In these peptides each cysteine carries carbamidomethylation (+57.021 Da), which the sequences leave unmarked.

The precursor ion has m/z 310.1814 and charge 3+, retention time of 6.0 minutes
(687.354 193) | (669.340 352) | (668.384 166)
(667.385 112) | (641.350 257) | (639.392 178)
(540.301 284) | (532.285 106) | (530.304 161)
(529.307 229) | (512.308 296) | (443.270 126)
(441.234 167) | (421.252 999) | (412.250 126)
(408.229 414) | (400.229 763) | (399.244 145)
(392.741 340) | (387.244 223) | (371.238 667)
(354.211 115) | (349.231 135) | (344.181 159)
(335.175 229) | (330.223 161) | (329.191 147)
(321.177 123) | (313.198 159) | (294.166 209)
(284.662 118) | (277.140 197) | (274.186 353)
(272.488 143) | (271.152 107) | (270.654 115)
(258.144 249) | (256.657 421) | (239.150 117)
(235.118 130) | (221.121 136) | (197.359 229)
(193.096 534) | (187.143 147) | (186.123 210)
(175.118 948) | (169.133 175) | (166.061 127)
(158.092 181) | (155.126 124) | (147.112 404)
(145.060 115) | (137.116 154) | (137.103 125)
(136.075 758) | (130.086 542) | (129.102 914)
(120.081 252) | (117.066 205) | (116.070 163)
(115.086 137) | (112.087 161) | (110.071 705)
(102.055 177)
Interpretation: SGVRGTPVR
Conf.: 0.99
Backbone bonds with an ion: 6 of 8; Species: Homo sapiens; Order not fixed by the main ion series: V3-R4, G5-T6
Assigned peaks: 421.252 is y8++ | 175.118 is y1 | 400.229 is b4 | 371.238 is y3 | 274.186 is y2 | 392.741 is y7++ | 529.307 is y5 | 186.123 is y3++ | 117.066 is a2 | 158.092 is y1-NH3 | 668.384 is y6-NH3 | 112.087 is imm R-NH3 | 313.198 is GVR internal | 412.250 is y8-H2O++ | 145.060 is b2 | 354.211 is y3-NH3

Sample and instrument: The sample was sourced from Homo sapiens. Proteins were subjected to digestion with trypsin. Which fragmentation method? HCD.